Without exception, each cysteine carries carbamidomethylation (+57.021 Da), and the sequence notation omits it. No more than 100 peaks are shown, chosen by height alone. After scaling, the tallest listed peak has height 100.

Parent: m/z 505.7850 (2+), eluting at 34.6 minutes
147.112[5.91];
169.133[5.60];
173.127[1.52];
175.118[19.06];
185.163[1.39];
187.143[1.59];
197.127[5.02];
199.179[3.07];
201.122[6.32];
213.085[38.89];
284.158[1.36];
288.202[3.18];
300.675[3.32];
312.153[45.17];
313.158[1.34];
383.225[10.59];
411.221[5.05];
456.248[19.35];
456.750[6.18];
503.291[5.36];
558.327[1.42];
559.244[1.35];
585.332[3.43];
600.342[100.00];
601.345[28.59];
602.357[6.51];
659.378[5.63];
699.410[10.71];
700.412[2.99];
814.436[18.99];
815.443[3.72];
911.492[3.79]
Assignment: VPDVPGIASR
Assignment confidence: confident, 99%
Chemical formula: C44H75N13O14
Calculated mass: 1009.5556 Da
Error: -0.2 ppm
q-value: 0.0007
Order not shown by the fragments: G6-S9
Peak annotations: a2 169.13, y1 175.12, b2 197.13, int(PD) 213.09, a3 284.16, y6^2 300.68, b3 312.15, b3 iso1 313.16, a4 383.23, b4 411.22, y9^2 456.25, y9^2 iso1 456.75, y5 503.29, y6 600.34, y6 iso1 601.35, y7 699.41, y7 iso1 700.41, y8 814.44, y8 iso1 815.44, y9 911.49

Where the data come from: The peptides come from proteins digested with trypsin. Acquisition was done on Q Exactive.